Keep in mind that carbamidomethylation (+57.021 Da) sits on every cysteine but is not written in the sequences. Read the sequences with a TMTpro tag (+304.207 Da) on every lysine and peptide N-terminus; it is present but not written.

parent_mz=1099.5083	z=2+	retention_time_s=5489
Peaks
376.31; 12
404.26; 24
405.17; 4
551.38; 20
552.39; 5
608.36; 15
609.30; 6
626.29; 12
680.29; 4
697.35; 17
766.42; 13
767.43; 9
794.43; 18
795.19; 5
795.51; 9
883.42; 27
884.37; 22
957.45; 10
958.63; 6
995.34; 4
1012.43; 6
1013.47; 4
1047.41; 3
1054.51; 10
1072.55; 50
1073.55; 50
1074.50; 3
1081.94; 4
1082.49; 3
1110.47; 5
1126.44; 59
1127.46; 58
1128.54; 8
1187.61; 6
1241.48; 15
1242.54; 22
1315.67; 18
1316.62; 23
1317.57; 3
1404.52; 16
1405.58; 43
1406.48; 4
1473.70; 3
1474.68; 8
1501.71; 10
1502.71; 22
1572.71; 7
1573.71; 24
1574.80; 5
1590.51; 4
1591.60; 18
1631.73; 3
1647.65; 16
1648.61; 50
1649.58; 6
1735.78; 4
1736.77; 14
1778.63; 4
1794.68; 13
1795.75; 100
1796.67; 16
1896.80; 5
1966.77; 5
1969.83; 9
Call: VFGWYDNEWAYCQR
Chance of being right: 0.99
Next best: -
Chemical formula: C96[13C]7H137N23[15N]2O27S; Theoretical neutral mass: 2197.0012 Da; Backbone bonds with an ion: 11 of 13; Neutral mass: 2197.002 Da; Order taken from the database: C12-R14
Assigned peaks: 626.29 (y4), 697.35 (y5), 883.42 (y6), 1012.43 (y7), 1126.44 (y8), 1241.48 (y9), 1404.52 (y10), 1590.51 (y11), 1647.65 (y12), 1794.68 (y13), 404.26 (b1), 551.38 (b2), 608.36 (b3), 794.43 (b4), 957.45 (b5), 1072.55 (b6), 1315.67 (b8), 1501.71 (b9), 1735.78 (b11), 680.29 (y5-17), 995.34 (y7-17), 1054.51 (b6-18), 376.31 (a1), 766.42 (a4), 1473.70 (a9), 405.17 (b1 M+1), 552.39 (b2 M+1), 958.63 (b5 M+1), 1013.47 (y7 M+1)

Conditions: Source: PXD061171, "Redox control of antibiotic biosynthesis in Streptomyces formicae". Origin (species): Streptomyces formicae. Conditions of this sample: material: whole-cell biomass; medium: SFM agar; time: 5 days growth. Protease used: trypsin. Acquired on Orbitrap Eclipse with CID. Expect fragment mass errors of up to 0.5 m/z.